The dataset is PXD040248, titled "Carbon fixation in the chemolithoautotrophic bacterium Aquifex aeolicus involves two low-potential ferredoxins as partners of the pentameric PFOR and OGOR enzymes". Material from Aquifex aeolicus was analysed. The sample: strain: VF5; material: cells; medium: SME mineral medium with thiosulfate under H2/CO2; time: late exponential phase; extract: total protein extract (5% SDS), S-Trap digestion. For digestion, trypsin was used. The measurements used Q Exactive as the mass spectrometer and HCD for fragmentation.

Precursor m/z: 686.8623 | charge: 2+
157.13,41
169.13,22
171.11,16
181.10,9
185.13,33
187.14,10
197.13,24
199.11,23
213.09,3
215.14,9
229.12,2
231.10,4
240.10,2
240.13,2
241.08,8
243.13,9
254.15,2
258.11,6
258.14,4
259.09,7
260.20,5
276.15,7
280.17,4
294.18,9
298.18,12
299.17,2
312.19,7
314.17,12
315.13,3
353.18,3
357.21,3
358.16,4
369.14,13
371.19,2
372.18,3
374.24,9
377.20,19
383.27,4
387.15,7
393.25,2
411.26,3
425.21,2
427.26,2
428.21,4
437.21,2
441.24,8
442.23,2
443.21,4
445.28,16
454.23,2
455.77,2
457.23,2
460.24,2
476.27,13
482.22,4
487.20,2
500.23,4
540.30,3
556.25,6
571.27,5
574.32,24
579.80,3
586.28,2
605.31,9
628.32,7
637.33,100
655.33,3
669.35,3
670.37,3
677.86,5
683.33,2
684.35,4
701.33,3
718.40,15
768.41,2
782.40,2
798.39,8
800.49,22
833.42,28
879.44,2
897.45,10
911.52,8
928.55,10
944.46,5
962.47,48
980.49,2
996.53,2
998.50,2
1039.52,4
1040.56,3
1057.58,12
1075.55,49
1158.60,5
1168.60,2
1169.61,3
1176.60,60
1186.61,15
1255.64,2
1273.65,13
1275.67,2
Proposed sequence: VPTLEDLEVTEK [confident]
Chemical formula: C60H101N13O23
Share of listed intensity explained: 62%
Cleavages seen: 10 of 11
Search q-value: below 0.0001
From protein: NADH-quinone oxidoreductase subunit C/D 1 (nuoC1, O66826)
Protein's organism: Aquifex aeolicus
Residues whose order the peaks leave open: E11-K12
Ions assigned: 169.13 [a2]; 171.11 [int(PT-CO)]; 181.10 [int(PT-H2O)]; 187.14 [int(TL-CO)]; 197.13 [b2]; 199.11 [int(PT)]; 213.09 [int(TE-H2O)]; 215.14 [int(TL)]; 229.12 [int(DL)]; 231.10 [int(TE)]; 243.13 [int(LE)]; 258.14 [y2-H2O]; 276.15 [y2]; 280.17 [b3-H2O]; 294.18 [int(PTL-H2O)]; 298.18 [b3]; 312.19 [int(PTL)]; 358.16 [int(LED)]; 377.20 [y3]; 383.27 [a4]; 393.25 [b4-H2O]; 411.26 [b4]; 457.23 [int(DLEV)]; 476.27 [y4]; 487.20 [int(EDLE)]; 540.30 [b5]; 579.80 [y10-H2O 2+]; 605.31 [y5]; 628.32 [y11-H2O 2+]; 637.33 [y11 2+]; 655.33 [b6]; 669.35 [int(PTLEDL)]; 677.86 [precursor-H2O 2+]; 718.40 [y6]; 768.41 [b7]; 833.42 [y7]; 879.44 [b8-H2O]; 897.45 [b8]; 944.46 [y8-H2O]; 962.47 [y8]; 996.53 [b9]; 1075.55 [y9]; 1176.60 [y10]; 1255.64 [y11-H2O]; 1273.65 [y11]